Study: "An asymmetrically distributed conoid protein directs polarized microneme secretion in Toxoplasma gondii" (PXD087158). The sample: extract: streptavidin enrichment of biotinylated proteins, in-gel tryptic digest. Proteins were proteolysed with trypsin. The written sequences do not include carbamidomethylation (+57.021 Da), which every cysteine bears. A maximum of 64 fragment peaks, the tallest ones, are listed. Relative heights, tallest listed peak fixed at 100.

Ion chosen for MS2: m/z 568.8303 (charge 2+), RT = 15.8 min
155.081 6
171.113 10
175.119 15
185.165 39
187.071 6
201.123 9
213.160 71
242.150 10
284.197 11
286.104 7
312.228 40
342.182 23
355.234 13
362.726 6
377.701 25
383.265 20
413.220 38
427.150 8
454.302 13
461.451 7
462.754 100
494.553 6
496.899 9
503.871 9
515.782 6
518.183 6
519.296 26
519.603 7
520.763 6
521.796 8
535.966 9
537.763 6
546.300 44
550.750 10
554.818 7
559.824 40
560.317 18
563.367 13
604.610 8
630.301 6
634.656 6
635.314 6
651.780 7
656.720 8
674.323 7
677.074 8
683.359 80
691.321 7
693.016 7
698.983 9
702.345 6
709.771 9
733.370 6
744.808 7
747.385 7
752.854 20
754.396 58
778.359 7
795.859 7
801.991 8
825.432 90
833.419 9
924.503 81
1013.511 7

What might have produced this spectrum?
VLVAAHGNSLR
Posterior probability: 99%

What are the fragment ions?
171.113 int. VA | 175.119 y1 | 185.165 a2 | 201.123 int. SL | 213.160 b2 | 242.150 int. VAA | 284.197 int. LVA | 312.228 b3 | 342.182 y6++ | 355.234 int. LVAA | 377.701 y7++ | 383.265 b4 | 413.220 y8++ | 454.302 b5 | 462.754 y9++ | 519.296 y10++ | 546.300 y5 | 559.824 prec-H2O++ | 560.317 prec-NH3++ | 683.359 y6 | 754.396 y7 | 825.432 y8 | 924.503 y9

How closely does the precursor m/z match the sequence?
-0.1 ppm, based on a calculated m/z of 568.8304.

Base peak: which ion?
That peak, m/z 462.754, is y9++: the last 9 residues (VAAHGNSLR), charge 2+.